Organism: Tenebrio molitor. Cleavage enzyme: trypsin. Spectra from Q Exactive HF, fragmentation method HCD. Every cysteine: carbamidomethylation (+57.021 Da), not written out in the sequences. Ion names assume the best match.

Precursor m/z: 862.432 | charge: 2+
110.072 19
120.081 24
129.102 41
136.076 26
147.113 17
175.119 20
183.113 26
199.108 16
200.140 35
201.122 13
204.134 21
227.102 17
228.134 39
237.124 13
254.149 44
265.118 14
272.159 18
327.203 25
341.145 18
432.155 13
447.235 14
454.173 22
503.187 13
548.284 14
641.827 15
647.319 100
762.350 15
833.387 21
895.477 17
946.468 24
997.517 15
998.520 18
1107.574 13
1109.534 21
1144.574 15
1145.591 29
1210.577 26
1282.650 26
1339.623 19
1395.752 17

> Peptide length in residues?
It contains 15 residues.

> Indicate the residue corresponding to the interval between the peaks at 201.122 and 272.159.
The gap is 71.037, which matches alanine (A), residue mass 71.037.

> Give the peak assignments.
129.102  y_1-H2O+
136.076  Y immonium
147.113  y_1+
183.113  b_2-H2O+
201.122  b_2+
237.124  TY-CO internal
254.149  b_3-H2O+
265.118  TY internal
272.159  b_3+
647.319  y_5+
762.350  y_6+
833.387  y_7+
946.468  y_8+
1109.534  y_9+
1210.577  y_10+
1339.623  y_11+

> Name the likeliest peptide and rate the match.
1) VTALETYLADPCKDK | high

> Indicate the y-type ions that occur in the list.
y1, y5, y6, y7, y8, y9, y10 and y11.

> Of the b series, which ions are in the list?
b2 and b3.

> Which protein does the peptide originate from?
Apolipophorin (GEV33_014302, A0A8J6LD42), residues 502 to 516.

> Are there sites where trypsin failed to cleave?
Missed after K13; count 1.